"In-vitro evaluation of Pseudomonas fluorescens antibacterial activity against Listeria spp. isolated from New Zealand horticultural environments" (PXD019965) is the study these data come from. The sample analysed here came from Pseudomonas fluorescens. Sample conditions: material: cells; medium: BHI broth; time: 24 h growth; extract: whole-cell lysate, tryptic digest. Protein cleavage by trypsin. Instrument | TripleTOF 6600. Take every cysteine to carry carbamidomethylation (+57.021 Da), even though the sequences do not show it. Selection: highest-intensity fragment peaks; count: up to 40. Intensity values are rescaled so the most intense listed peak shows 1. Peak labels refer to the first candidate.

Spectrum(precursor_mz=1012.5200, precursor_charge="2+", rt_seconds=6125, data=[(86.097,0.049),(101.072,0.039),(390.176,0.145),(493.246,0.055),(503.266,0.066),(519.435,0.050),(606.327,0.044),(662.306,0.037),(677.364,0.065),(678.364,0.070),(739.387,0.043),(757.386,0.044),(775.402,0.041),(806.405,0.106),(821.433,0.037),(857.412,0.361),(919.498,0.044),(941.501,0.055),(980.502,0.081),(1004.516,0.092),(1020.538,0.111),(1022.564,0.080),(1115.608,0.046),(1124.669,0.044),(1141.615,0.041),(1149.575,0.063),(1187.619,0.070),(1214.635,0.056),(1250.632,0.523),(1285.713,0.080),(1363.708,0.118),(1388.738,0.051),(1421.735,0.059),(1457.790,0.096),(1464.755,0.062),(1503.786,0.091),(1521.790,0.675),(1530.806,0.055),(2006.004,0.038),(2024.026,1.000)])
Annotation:
- y4+, 493.246
- y5+ +I, 606.327
- y6+ +A, 677.364
- y7+ +E, 806.405
- y8+ +L, 919.498
- y9+ +T, 1020.538
- y10+ +E, 1149.575
- y11+ +T, 1250.632
- y12+ +L, 1363.708
- y13+ +T, 1464.755
- y14+ +G, 1521.790
- b3+ +FNQ, 390.176
- b4+ +I, 503.266
- b9+, 1004.516
- y14-CH4SO+, 1457.790
- y14-H2O+, 1503.786
- b7-NH3+, 757.386
- p+, 2024.026
- immonium L/I, 86.097
- immonium Q, 101.072
Leading candidate: FNQIGTLTETLEAIQM(+15.99)AK, probability 99%
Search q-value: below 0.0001
Protein match: Enolase (eno, Q3KH92)
Residues: 342-359
Taxon: Pseudomonas fluorescens
Observed mass: 2023.025 Da